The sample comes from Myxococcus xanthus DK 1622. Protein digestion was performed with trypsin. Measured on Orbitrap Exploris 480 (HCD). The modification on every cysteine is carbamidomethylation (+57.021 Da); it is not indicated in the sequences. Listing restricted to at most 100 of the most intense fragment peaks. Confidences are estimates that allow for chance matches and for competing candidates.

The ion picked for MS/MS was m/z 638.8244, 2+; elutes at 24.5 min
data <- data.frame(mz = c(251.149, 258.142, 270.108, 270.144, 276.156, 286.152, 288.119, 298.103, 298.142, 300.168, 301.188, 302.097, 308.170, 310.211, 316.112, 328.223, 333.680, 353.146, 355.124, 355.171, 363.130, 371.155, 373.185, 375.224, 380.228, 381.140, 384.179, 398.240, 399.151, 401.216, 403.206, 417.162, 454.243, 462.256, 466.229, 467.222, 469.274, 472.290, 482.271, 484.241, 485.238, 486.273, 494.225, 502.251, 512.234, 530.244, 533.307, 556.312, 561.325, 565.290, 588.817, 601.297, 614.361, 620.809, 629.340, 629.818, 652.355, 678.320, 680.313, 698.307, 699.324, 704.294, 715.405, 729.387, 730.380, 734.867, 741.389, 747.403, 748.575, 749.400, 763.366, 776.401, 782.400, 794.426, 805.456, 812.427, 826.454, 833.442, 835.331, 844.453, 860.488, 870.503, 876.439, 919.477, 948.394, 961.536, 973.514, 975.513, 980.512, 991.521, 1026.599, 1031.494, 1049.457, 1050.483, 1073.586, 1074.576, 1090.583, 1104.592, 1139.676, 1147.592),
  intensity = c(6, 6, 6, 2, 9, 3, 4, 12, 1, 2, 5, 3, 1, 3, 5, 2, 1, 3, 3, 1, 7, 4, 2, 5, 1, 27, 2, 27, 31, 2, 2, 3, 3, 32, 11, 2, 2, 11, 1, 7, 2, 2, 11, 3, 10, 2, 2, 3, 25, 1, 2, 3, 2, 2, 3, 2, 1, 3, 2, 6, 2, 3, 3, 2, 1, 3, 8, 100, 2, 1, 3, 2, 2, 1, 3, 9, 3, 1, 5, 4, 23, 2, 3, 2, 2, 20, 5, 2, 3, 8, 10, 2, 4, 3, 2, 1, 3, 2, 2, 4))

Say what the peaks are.
258.14 y2-H2O, 276.16 y2, 286.15 int. WV, 288.12 a3, 298.10 b3-H2O, 300.17 int. IW, 316.11 b3, 373.19 int. WVS, 375.22 y3, 399.15 b4-H2O, 401.22 int. TIW, 417.16 b4, 462.26 y4, 486.27 int. IWVS, 502.25 a5, 512.23 b5-H2O, 530.24 b5, 561.33 y5, 629.82 precursor-H2O²⁺, 729.39 y6-H2O, 730.38 y6-NH3, 747.40 y6, 860.49 y7, 961.54 y8, 1090.58 y9, 1147.59 y10

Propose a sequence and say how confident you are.
EGETIWVSVEK, 0.99
Probably mixed in: EFTKPIAGFIAGQSAPPGK/3 at m/z 639.35, with 301.19 y3, 398.24 y4, 469.27 y5, 556.31 y6, 741.39 y8, 812.43 y9, 844.45 b8, 991.52 b9